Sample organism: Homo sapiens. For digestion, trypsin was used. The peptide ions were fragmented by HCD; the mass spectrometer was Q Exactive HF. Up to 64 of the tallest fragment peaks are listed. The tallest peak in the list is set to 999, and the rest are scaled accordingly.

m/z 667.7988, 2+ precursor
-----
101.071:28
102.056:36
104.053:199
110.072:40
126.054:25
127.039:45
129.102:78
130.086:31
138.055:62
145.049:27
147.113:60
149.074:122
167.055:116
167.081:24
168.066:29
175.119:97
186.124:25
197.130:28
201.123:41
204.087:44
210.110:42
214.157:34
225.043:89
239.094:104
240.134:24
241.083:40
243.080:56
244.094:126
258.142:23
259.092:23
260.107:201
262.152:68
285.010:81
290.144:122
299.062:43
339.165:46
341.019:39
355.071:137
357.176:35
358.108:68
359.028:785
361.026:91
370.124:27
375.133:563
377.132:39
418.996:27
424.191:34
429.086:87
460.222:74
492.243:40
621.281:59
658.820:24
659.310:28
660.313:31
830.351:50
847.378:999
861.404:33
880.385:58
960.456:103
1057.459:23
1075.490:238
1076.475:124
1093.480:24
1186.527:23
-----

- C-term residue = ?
  R (arginine).

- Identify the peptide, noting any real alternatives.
  MQDIPEETESR (confident, 99%)

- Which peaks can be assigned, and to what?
  175.119: y1, 262.152: y2, 492.243: y4, 621.281: y5, 847.378: y7, 424.191: y7 2+, 960.456: y8, 1075.490: y9, 260.107: b2, 375.133: b3, 830.351: y7-NH3, 1186.527: y10-NH3, 243.080: b2-NH3, 358.108: b3-NH3, 241.083: internal EE-H2O, 244.094: internal QD, 259.092: internal EE, 357.176: internal QDI, 101.071: immonium Q, 102.056: immonium E, 104.053: immonium M

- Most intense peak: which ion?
  Assignment for m/z 847.378: y7, i.e. the last 7 residues (PEETESR), charge 1+.

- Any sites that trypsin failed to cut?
  No.

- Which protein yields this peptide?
  Rho guanine nucleotide exchange factor 2 (ARHGEF2, Q92974), residues 967 to 977.

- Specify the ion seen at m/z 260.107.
  m/z 260.107: b2, the first 2 residues (MQ), charge 1+.